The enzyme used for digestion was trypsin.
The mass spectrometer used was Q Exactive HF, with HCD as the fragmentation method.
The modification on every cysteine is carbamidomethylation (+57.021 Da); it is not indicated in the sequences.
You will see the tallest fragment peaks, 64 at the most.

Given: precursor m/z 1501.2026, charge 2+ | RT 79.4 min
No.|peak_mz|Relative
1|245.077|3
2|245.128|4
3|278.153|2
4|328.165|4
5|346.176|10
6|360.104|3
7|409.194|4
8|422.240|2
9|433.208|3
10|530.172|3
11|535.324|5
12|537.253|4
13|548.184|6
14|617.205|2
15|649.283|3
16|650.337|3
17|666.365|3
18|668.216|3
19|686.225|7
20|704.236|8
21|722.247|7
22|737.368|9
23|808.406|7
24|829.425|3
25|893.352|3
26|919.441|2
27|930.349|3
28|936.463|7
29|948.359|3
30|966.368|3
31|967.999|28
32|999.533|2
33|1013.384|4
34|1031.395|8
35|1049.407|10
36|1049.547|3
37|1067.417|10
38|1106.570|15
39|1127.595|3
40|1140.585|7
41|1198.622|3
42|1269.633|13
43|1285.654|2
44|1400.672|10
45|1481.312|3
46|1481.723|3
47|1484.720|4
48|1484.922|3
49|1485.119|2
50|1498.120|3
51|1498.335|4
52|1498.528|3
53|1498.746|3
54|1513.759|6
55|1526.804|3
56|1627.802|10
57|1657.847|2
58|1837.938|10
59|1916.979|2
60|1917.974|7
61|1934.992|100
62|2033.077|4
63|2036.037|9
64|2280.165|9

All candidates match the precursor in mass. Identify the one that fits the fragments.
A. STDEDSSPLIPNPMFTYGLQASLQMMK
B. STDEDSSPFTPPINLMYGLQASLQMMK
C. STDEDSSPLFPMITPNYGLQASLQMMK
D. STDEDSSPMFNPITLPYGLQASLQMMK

It is B, STDEDSSPFTPPINLMYGLQASLQMMK.

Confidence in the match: 0.99
Peaks accounted for: {"internal DE": 245.077, "internal PF": 245.128, "y2+": 278.153, "internal PFT-H2O": 328.165, "internal PFT": 346.176, "internal DED": 360.104, "y3+": 409.194, "internal PPIN": 422.240, "internal SPFT": 433.208, "b5-H2O+": 530.172, "internal PPINL": 535.324, "y4+": 537.253, "b5+": 548.184, "b6-H2O+": 617.205, "y5+": 650.337, "internal PPINLM": 666.365, "b7-H2O+": 704.236, "b7+": 722.247, "y6+": 737.368, "y7+": 808.406, "y8-NH3+": 919.441, "y8+": 936.463, "b9-H2O+": 948.359, "b9+": 966.368, "y17++": 967.999, "b10-H2O+": 1049.407, "y9+": 1049.547, "b10+": 1067.417, "y10+": 1106.570, "y20++": 1140.585, "y11+": 1269.633, "y12+": 1400.672, "y13+": 1513.759, "y14+": 1627.802, "y16+": 1837.938, "y17-H2O+": 1916.979, "y17-NH3+": 1917.974, "y17+": 1934.992, "y18+": 2036.037, "y20+": 2280.165}